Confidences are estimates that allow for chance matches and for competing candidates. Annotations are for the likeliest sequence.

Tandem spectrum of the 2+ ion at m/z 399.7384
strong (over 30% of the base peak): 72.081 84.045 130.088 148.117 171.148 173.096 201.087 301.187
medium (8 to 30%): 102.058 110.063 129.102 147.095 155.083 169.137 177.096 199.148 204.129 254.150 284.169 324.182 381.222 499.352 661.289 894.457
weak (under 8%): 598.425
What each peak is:
204.129  y2
301.187  y3
201.087  b2
129.102  y1-H2O
130.088  y1-NH3
284.169  y3-NH3
381.222  b4-H2O
102.058  a1
173.096  a2
155.083  int. PG
171.148  int. VV-CO
199.148  int. VV
254.150  int. VPG
72.081  imm. V
84.045  imm. E-H2O
Proposed peptide: EAVVVPGK (more likely than not)
Neutral mass: 797.462 Da

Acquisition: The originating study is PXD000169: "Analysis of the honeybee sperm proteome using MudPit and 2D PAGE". Sample: Apis mellifera. Proteins were subjected to digestion with trypsin.